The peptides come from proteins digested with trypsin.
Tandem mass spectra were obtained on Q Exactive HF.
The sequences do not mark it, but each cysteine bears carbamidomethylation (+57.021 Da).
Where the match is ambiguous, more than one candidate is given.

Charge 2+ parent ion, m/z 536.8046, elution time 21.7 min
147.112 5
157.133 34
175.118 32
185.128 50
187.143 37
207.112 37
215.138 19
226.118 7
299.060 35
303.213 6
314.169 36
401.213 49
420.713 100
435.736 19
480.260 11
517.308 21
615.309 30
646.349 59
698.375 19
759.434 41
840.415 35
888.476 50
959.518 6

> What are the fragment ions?
147.11 [y1+ +K], 303.21 [y2+ +R], 517.31 [y4+ +VD], 646.35 [y5+ +E], 759.43 [y6+ +I], 888.48 [y7+ +E], 959.52 [y8+ +A], 480.26 [y8++], 185.13 [b2+ +LA], 314.17 [b3+ +E], 401.21 [y3-NH3+], 435.74 [y7-H2O++], 157.13 [a2+]

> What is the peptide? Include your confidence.
LAEIEVDRK
Probability: 0.99

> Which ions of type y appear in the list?
y1, y2, y4, y5, y6, y7 and y8.

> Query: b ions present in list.
b2 and b3.